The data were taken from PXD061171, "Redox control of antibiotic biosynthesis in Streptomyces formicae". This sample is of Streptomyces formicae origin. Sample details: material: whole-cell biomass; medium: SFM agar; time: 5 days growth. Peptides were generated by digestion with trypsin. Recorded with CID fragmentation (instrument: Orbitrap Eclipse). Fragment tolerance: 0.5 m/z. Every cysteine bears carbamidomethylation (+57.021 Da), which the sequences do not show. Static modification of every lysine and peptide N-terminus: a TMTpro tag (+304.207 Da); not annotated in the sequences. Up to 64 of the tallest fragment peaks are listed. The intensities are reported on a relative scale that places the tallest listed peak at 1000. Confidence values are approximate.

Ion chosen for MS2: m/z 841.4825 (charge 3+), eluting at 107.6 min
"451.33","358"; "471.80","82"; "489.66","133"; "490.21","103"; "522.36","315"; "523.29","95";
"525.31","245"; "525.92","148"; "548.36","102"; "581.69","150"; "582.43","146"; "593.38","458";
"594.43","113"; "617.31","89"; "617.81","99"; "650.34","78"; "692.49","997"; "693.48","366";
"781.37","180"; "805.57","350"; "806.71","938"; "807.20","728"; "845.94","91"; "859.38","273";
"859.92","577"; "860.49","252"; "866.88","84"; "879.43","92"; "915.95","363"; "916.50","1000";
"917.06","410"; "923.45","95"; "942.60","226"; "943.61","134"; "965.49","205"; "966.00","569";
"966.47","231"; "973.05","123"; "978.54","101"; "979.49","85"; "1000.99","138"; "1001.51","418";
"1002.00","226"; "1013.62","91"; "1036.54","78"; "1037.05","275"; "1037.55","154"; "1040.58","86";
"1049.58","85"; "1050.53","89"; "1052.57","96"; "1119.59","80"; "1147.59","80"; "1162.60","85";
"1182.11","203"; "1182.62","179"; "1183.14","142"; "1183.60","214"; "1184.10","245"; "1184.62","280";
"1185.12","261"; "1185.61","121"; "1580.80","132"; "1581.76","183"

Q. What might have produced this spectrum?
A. DMVTGAVALAEFAHIVAAK
Match confidence: secure

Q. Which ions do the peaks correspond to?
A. 451.33 = y1, 522.36 = y2, 593.38 = y3, 692.49 = y4, 805.57 = y5, 942.60 = y6, 471.80 = y6++, 1013.62 = y7, 1052.57 = y18++, 650.34 = b3, 879.43 = b6, 978.54 = b7, 1049.58 = b8, 1162.60 = b9, 581.69 = b9++, 617.81 = b10++, 1580.80 = b13, 859.92 = b14++, 915.95 = b15++, 966.00 = b16++, 1001.51 = b17++, 1037.05 = b18++, 594.43 = y3 iso1, 693.48 = y4 iso1, 943.61 = y6 iso1

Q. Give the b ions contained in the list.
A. b3, b6, b7, b8, b9, b10, b13, b14, b15, b16, b17 and b18.

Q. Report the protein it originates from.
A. Fructose-bisphosphate aldolase (KY5_4254, A0A291QCC4), residues 67 to 85.